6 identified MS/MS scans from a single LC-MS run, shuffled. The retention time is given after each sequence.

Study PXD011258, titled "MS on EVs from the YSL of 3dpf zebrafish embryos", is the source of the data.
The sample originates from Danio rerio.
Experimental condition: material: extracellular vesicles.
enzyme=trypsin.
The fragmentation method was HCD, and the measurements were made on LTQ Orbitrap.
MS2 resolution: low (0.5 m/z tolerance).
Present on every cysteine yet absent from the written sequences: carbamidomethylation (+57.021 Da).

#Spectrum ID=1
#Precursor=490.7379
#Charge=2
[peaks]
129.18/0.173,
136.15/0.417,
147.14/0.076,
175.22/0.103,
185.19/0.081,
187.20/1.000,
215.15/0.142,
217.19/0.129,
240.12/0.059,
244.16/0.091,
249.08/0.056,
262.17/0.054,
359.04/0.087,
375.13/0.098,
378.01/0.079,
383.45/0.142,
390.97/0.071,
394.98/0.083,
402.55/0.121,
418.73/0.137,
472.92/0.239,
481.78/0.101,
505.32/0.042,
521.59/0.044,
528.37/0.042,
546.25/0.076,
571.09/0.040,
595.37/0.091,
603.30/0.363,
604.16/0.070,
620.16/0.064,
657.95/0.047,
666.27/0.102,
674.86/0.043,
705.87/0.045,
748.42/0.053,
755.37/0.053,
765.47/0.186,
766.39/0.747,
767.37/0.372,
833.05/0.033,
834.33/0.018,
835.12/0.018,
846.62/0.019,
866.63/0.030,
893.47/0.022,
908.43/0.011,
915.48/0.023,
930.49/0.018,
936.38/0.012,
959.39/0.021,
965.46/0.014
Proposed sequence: DVYGNGLDK
Confidence: 0.99
Also possible: none
Identified fragments: y1-H2O = 129.18 | imm Y = 136.15 | y1 = 147.14 | a2 = 187.20 | b2 = 215.15 | y2-H2O = 244.16 | y2 = 262.17 | y3 = 375.13 | b3 = 378.01 | precursor-H2O++ = 481.78 | y5-H2O = 528.37 | y5 = 546.25 | y6 = 603.30 | y6 13C = 604.16 | y7-H2O = 748.42 | y7 = 766.39 | y7 13C = 767.37 | b8 = 834.33
RT: 31.0 min

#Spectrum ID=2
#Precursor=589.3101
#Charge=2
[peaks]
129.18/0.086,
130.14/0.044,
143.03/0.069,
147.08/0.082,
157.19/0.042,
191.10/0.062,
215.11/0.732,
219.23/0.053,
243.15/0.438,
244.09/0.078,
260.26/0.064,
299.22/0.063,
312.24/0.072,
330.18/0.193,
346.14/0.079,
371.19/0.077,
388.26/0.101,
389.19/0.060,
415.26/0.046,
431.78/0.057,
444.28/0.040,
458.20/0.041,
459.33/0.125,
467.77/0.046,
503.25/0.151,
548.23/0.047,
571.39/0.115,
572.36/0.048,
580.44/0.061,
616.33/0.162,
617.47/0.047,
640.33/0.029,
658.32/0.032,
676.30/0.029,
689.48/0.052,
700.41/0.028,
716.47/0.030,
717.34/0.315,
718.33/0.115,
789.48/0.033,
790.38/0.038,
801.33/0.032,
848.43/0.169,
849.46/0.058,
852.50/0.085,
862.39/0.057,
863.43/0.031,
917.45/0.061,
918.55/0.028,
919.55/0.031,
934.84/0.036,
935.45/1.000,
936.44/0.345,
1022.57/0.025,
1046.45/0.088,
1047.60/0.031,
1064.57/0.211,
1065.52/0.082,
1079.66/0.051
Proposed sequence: LESMTLDQLK
Confidence: 0.99
Also possible: none
Identified fragments: y1-H2O = 129.18 | y1 = 147.08 | a2 = 215.11 | b2 = 243.15 | y2 = 260.26 | b3-H2O = 312.24 | b3 = 330.18 | y3-NH3 = 371.19 | y3 = 388.26 | y8-H2O++ = 459.33 | y4 = 503.25 | precursor-H2O++ = 580.44 | y5 = 616.33 | y5 13C = 617.47 | y6-NH3 = 700.41 | y6 = 717.34 | y6 13C = 718.33 | b7 = 790.38 | y7 = 848.43 | y7 13C = 849.46 | y8-H2O = 917.45 | y8-H2O 13C = 918.55 | y8 = 935.45 | y8 13C = 936.44 | y9-H2O = 1046.45 | y9-H2O 13C = 1047.60 | y9 = 1064.57 | y9 13C = 1065.52
RT: 67.2 min

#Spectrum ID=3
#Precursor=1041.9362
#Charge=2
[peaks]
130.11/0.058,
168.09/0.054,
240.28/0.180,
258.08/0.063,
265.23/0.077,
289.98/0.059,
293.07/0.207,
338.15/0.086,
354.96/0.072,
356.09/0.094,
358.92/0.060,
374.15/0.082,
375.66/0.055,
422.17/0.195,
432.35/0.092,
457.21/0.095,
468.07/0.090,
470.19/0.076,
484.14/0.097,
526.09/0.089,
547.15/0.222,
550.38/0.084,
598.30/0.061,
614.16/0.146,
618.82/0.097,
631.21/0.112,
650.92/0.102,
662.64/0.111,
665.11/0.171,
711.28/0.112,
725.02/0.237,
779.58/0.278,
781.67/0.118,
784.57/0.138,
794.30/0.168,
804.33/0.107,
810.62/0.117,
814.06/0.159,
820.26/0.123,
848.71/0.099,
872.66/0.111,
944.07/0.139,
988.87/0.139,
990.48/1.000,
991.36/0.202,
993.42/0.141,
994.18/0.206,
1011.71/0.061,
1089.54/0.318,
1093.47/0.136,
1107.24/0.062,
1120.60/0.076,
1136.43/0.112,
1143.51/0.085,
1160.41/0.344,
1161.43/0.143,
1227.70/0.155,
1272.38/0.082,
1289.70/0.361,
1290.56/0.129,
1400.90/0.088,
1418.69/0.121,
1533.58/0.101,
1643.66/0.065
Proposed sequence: YEEQDEEAVGEEQDGVEK
Confidence: 0.99
Also possible: none
Identified fragments: y1-NH3 = 130.11 | y2-H2O = 258.08 | a2 = 265.23 | b2 = 293.07 | b3 = 422.17 | y4 = 432.35 | y5 = 547.15 | b5 = 665.11 | b6 = 794.30 | y7 = 804.33 | y9 = 990.48 | y9 13C = 991.36 | y10 = 1089.54 | b9 = 1093.47 | y11-NH3 = 1143.51 | y11 = 1160.41 | y11 13C = 1161.43 | y12 = 1289.70 | y12 13C = 1290.56 | y13 = 1418.69 | y14 = 1533.58 | y15-H2O = 1643.66
RT: 34.7 min

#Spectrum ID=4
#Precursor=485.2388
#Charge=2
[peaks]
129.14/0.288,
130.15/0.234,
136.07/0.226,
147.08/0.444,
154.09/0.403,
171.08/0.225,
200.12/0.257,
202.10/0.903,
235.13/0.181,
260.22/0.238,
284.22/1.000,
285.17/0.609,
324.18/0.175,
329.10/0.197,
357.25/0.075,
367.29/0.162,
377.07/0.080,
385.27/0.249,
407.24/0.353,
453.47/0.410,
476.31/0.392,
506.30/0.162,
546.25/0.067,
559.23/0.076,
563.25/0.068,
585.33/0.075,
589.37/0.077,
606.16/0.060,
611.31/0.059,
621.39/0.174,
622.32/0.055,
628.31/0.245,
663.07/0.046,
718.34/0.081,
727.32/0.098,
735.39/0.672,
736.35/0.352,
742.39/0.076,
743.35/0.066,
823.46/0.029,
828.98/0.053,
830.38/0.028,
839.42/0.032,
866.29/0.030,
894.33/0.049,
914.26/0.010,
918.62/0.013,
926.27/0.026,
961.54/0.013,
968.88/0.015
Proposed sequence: SM[+15.9949]NDVFLK
Confidence: 0.99
Also possible: none
Identified fragments: y1-H2O = 129.14 | y1 = 147.08 | b2 = 235.13 | y2 = 260.22 | y3 = 407.24 | precursor-H2O++ = 476.31 | y4 = 506.30 | b5-NH3 = 546.25 | b5 = 563.25 | y5 = 621.39 | y5 13C = 622.32 | y6-NH3 = 718.34 | y6 = 735.39 | y6 13C = 736.35 | b7 = 823.46
RT: 45.2 min

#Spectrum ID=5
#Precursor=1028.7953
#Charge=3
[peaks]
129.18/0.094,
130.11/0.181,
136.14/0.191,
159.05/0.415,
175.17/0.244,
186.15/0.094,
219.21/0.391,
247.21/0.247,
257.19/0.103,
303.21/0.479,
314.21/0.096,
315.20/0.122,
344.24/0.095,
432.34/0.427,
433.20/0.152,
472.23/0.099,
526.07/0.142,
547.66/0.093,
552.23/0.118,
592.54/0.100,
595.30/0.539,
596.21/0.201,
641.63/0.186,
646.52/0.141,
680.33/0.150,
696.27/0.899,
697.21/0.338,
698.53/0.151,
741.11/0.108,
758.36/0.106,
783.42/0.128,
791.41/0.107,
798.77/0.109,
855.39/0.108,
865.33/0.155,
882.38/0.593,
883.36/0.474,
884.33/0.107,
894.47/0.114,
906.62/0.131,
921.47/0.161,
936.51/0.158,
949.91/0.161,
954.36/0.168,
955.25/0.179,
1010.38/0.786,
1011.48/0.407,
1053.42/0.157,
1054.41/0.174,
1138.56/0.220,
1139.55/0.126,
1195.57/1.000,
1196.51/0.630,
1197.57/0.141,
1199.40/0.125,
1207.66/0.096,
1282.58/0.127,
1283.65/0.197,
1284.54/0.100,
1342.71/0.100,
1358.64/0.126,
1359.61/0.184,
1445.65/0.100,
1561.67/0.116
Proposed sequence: VFWDDKYVNDLEDSYGQQWTYEQR
Confidence: 0.99
Also possible: none
Identified fragments: imm Y = 136.14 | imm W = 159.05 | y1 = 175.17 | a2 = 219.21 | b2 = 247.21 | y2 = 303.21 | y3 = 432.34 | y4 = 595.30 | y4 13C = 596.21 | y5 = 696.27 | y5 13C = 697.21 | b11++ = 698.53 | b6 = 791.41 | y6-NH3 = 865.33 | y6 = 882.38 | b15-H2O++ or b7-H2O = 936.51 | b7 = 954.36 | y7 = 1010.38 | y7 13C = 1011.48 | b8 = 1053.42 | y8 = 1138.56 | y8 13C = 1139.55 | y9 = 1195.57 | y9 13C = 1196.51 | b10 = 1282.58 | y10 = 1358.64 | y11 = 1445.65
RT: 106.8 min

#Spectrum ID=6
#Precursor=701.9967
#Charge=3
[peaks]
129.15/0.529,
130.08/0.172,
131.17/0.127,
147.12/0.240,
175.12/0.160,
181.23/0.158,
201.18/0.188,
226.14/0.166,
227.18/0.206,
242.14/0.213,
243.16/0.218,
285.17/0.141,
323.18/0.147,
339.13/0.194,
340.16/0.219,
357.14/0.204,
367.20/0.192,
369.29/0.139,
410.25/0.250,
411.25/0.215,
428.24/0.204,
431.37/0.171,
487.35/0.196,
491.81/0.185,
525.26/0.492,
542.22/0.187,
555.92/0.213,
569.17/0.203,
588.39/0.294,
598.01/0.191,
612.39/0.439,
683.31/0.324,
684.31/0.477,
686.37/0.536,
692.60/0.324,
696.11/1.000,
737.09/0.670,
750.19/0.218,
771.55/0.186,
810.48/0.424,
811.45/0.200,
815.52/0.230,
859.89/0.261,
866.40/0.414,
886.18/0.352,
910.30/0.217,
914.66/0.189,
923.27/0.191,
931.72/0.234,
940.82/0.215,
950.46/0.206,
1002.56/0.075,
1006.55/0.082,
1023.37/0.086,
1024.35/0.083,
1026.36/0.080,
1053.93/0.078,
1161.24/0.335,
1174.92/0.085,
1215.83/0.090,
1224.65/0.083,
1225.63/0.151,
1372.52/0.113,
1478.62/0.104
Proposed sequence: QNNQFTFSNIEREEYGK
Confidence: 0.99
Also possible: none
Identified fragments: y1-H2O = 129.15 | y1 = 147.12 | b2-NH3 = 226.14 | b2 = 243.16 | b3-H2O = 339.13 | b3-NH3 = 340.16 | b3 = 357.14 | y3 = 367.20 | y12+++ = 491.81 | y9++ = 569.17 | b10++ = 598.01 | y11++ = 686.37 | precursor-H2O+++ = 696.11 | y12++ = 737.09 | y13++ = 810.48 | y7 = 910.30 | y15++ = 931.72 | y8 = 1023.37 | y10 = 1224.65
RT: 65.2 min